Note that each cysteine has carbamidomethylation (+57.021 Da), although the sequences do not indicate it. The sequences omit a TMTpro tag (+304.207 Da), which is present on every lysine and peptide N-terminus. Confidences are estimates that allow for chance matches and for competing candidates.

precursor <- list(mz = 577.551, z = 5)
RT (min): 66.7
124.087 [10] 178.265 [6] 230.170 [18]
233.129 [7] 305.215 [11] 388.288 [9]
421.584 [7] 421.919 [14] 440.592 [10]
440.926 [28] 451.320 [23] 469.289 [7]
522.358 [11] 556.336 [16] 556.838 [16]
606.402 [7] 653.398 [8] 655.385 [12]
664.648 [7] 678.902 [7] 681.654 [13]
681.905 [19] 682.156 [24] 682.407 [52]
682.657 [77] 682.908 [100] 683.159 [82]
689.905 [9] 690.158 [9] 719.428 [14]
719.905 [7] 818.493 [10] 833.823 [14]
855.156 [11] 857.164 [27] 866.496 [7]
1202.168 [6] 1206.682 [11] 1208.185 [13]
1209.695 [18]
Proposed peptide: SKQLEDELVSLQKK + a sodium ion in place of a proton (+21.982 Da) (site open)
Match confidence: 40%
Peak identities: 451.320 y1 | 606.402 y5++ | 655.385 b6++ | 1208.185 b13-H2O++ | 305.215 intact tag

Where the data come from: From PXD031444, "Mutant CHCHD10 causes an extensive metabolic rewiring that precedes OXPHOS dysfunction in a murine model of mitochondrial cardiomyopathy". The sample derives from Mus musculus. Conditions of this sample: material: heart. Proteins were digested with trypsin. Note that the data were acquired on Orbitrap Fusion Lumos with HCD fragmentation.